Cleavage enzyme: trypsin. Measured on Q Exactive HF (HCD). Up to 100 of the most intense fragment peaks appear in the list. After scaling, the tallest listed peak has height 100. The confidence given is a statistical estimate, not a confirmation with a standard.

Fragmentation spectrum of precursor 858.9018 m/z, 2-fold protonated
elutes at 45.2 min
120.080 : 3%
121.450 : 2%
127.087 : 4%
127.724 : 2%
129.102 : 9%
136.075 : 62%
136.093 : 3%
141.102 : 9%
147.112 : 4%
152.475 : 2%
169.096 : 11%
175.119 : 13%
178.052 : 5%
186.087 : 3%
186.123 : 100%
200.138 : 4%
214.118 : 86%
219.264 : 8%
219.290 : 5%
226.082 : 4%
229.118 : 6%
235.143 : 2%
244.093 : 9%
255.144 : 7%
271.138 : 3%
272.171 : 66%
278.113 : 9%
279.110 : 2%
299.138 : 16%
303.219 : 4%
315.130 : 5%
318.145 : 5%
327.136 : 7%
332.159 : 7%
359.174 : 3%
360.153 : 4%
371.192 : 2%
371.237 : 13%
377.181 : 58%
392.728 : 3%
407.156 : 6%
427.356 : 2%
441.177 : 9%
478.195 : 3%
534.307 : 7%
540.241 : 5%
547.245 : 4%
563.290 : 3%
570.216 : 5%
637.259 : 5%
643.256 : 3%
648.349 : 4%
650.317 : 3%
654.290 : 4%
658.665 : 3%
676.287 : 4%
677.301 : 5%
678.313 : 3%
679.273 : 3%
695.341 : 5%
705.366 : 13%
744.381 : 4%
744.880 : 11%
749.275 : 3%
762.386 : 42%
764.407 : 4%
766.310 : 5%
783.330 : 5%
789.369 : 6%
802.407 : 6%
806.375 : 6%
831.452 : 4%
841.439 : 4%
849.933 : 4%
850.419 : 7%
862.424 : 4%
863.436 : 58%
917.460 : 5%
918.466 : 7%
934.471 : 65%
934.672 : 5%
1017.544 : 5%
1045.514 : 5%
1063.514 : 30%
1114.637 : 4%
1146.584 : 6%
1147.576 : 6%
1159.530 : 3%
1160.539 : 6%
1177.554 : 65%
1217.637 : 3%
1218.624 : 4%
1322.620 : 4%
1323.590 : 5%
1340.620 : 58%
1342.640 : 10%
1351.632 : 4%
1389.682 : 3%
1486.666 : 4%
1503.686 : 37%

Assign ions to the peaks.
[(175.12, "y1"), (272.17, "y2"), (371.24, "y3"), (534.31, "y4"), (648.35, "y5"), (705.37, "y6"), (762.39, "y7"), (863.44, "y8"), (934.47, "y9"), (1063.51, "y10"), (1177.55, "y11"), (1340.62, "y12"), (1503.69, "y13"), (214.12, "b2"), (377.18, "b3"), (540.24, "b4"), (654.29, "b5"), (783.33, "b6"), (255.14, "y2-NH3"), (1045.51, "y10-H2O"), (1160.54, "y11-NH3"), (1322.62, "y12-H2O"), (1323.59, "y12-NH3"), (1486.67, "y13-NH3"), (359.17, "b3-H2O"), (360.15, "b3-NH3"), (637.26, "b5-NH3"), (766.31, "b6-NH3"), (186.12, "a2"), (226.08, "int NE-H2O"), (244.09, "int NE"), (278.11, "int YN"), (299.14, "int YY-CO"), (315.13, "int NEA"), (327.14, "int YY"), (407.16, "int YNE"), (441.18, "int YYN"), (478.20, "int YNEA"), (570.22, "int YYNE"), (136.08, "imm Y")]

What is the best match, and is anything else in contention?
NVYYNEATGGNYVPR - 0.99

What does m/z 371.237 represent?
That peak, m/z 371.237, is y3: the last 3 residues (VPR), charge 1+.